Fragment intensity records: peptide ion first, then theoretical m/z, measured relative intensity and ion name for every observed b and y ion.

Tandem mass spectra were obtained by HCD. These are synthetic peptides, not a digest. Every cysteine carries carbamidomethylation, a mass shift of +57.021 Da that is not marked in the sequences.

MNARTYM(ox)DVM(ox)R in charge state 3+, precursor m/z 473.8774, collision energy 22
246.091 (6) b2,
536.250 (11) y4,
587.771 (50) y9 2+,
644.792 (100) y10 2+

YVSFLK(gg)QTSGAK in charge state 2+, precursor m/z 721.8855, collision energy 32
147.113 (10) y1,
218.150 (3) y2,
263.139 (43) b2,
275.171 (11) y3,
350.171 (17) b3,
362.203 (15) y4,
417.227 (4) y7 2+,
463.251 (27) y5,
473.769 (21) y8 2+,
497.239 (2) b4,
547.304 (13) y9 2+,
590.820 (22) y10 2+,
591.310 (46) y6,
610.324 (3) b5,
640.354 (4) y11 2+,
833.448 (73) y7,
852.461 (2) b6,
946.532 (51) y8,
1093.600 (28) y9,
1180.632 (100) y10,
1279.700 (5) y11

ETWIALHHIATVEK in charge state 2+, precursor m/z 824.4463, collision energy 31
147.113 (44) y1,
231.098 (19) b2,
276.155 (64) y2,
375.224 (31) y3,
417.177 (83) b3,
467.759 (17) y8 2+,
476.271 (43) y4,
494.754 (6) b8 2+,
524.301 (7) y9 2+,
530.261 (28) b4,
547.309 (61) y5,
551.296 (10) b9 2+,
559.819 (32) y10 2+,
586.814 (24) b10 2+,
601.298 (33) b5,
616.362 (36) y11 2+,
637.338 (21) b11 2+,
660.393 (46) y6,
686.872 (7) b12 2+,
709.401 (43) y12 2+,
714.382 (12) b6,
751.394 (15) b13 2+,
759.925 (17) y13 2+,
797.452 (90) y7,
851.441 (25) b7,
934.510 (99) y8,
988.500 (33) b8,
1047.595 (50) y9,
1101.584 (25) b9,
1118.632 (100) y10,
1172.621 (18) b10,
1231.716 (32) y11,
1273.669 (6) b11,
1372.737 (6) b12,
1417.795 (8) y12,
1501.780 (10) b13

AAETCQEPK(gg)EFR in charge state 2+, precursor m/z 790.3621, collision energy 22
143.081 (13) b2,
175.119 (21) y1,
322.187 (37) y2,
373.172 (25) b4,
451.230 (23) y3,
533.202 (20) b5,
604.280 (24) y8 2+,
654.804 (100) y9 2+,
661.261 (37) b6,
719.325 (70) y10 2+,
754.844 (26) y11 2+,
919.463 (79) y6,
1047.522 (72) y7,
1129.494 (25) b9,
1207.552 (53) y8,
1258.537 (27) b10,
1308.600 (28) y9,
1405.605 (18) b11

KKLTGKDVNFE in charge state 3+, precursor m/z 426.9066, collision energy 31
129.102 (47) b2 2+,
148.060 (100) y1,
257.197 (9) b2,
295.129 (33) y2,
370.281 (9) b3,
386.240 (7) b7 2+,
435.774 (15) b8 2+,
471.329 (5) b4,
492.795 (49) b9 2+,
528.350 (3) b5,
566.330 (22) b10 2+,
656.445 (3) b6,
771.472 (3) b7,
870.541 (7) b8

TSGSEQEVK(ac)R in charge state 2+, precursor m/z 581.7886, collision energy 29
175.119 (29) y1,
189.087 (47) b2,
246.108 (6) b3,
333.140 (9) b4,
345.224 (33) y2,
351.201 (5) y5 2+,
415.722 (5) y6 2+,
444.293 (36) y3,
459.238 (6) y7 2+,
462.183 (6) b5,
487.749 (12) y8 2+,
531.265 (17) y9 2+,
573.336 (55) y4,
590.242 (3) b6,
701.394 (75) y5,
719.284 (4) b7,
818.353 (2) b8,
830.437 (45) y6,
917.469 (33) y7,
974.490 (100) y8,
1061.522 (13) y9

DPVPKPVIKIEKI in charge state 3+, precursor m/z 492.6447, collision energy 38
132.102 (16) y1,
213.087 (100) b2,
260.197 (29) y2,
312.155 (25) b3,
315.713 (3) y5 2+,
317.682 (2) b6 2+,
372.255 (2) y6 2+,
389.239 (15) y3,
470.315 (52) y8 2+,
502.324 (17) y4,
534.363 (19) y9 2+,
582.889 (19) y10 2+,
630.419 (31) y5,
632.424 (4) y11 2+,
733.424 (4) b7,
743.503 (20) y6,
842.571 (8) y7,
846.508 (2) b8,
939.624 (92) y8,
1067.719 (4) y9,
1164.771 (2) y10

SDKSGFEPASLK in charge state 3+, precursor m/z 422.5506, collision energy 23
147.113 (15) y1,
203.066 (10) b2,
258.163 (100) y5 2+,
260.197 (5) y2,
311.645 (7) b6 2+,
331.161 (2) b3,
347.229 (10) y3,
376.167 (24) b7 2+,
418.266 (12) y4,
424.693 (2) b8 2+,
475.215 (5) b5,
515.319 (92) y5,
532.293 (8) y10 2+,
589.806 (4) y11 2+,
622.283 (24) b6,
644.361 (4) y6,
751.326 (9) b7

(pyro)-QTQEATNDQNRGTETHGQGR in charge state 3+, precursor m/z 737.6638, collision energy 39
175.119 (25) y1,
213.087 (27) b2,
232.140 (9) y2,
277.643 (11) y5 2+,
328.167 (6) y6 2+,
341.146 (40) b3,
360.199 (9) y3,
417.220 (48) y4,
470.188 (33) b4,
549.774 (7) y10 2+,
554.279 (26) y5,
606.795 (11) y11 2+,
642.273 (4) b6,
655.327 (37) y6,
670.824 (100) y12 2+,
728.338 (49) y13 2+,
784.370 (12) y7,
785.359 (42) y14 2+,
835.883 (61) y15 2+,
871.402 (54) y16 2+,
885.417 (6) y8,
935.923 (24) y17 2+,
942.439 (25) y9

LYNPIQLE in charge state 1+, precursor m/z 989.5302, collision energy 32
148.060 (22) y1,
277.155 (53) b2,
389.203 (33) y3,
391.198 (100) b3,
488.250 (54) b4,
502.287 (4) y4,
599.340 (78) y5,
601.334 (19) b5,
713.383 (8) y6,
729.393 (26) b6,
842.477 (9) b7

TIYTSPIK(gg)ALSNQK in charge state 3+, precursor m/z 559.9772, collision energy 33
147.113 (10) y1,
215.139 (38) b2,
275.171 (6) y2,
378.202 (4) b3,
389.214 (9) y3,
451.756 (7) y7 2+,
476.246 (33) y4,
508.298 (6) y8 2+,
545.301 (3) b9 2+,
556.825 (100) y9 2+,
589.330 (30) y5,
600.341 (47) y10 2+,
650.865 (6) y11 2+,
660.367 (53) y6,
732.396 (16) y12 2+,
902.505 (39) y7,
1015.589 (10) y8,
1089.594 (6) b9,
1112.642 (33) y9,
1199.674 (17) y10,
1300.722 (2) y11